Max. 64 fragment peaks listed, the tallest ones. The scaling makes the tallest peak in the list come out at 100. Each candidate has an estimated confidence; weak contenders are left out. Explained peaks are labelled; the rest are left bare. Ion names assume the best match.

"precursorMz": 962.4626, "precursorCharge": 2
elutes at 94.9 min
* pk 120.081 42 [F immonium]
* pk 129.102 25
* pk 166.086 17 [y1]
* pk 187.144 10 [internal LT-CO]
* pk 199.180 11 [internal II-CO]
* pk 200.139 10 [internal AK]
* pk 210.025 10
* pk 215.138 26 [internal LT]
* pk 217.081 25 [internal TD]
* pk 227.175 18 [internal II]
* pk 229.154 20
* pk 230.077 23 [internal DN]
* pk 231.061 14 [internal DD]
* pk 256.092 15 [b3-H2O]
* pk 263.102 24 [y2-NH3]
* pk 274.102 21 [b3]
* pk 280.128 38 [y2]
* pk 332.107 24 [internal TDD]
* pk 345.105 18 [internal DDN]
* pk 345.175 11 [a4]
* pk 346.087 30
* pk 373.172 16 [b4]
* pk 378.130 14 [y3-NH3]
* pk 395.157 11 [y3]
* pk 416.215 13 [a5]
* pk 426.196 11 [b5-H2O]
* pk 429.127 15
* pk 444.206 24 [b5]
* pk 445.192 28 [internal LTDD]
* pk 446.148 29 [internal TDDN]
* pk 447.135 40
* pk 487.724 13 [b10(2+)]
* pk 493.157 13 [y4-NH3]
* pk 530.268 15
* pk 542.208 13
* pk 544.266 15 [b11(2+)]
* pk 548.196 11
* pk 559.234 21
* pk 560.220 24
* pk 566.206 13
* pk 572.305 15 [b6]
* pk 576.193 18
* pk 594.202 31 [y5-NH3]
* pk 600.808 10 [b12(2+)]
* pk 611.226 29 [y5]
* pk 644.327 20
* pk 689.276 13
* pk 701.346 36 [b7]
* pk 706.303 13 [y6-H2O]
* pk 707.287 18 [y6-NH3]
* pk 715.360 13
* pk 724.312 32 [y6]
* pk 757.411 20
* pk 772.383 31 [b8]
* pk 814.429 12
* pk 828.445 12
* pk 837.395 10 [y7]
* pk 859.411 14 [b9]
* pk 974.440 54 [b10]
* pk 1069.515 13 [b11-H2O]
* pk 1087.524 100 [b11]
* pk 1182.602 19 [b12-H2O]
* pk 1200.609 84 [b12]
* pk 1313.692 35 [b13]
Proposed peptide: GTDVAKEASDIILTDDNF
Conf.: confident, 99%
Formula: C82H130N20O33
Calculated monoisotopic mass: 1922.9109 Da
Precursor error: -0.1 ppm
Explained intensity: 76%
Bonds covered: 14 of 17
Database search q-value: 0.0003

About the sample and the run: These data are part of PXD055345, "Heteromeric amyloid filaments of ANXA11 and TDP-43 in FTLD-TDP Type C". Sample from Homo sapiens. Conditions of this sample: material: prefrontal cortex, sarkosyl-insoluble filament extract; clinical group: FTLD-TDP type C; extract: sarkosyl-insoluble, chymotrypsin digest; fraction: 1. The protein sample was treated with chymotrypsin for digestion. Tandem mass spectra were obtained on Q Exactive Plus by means of HCD fragmentation.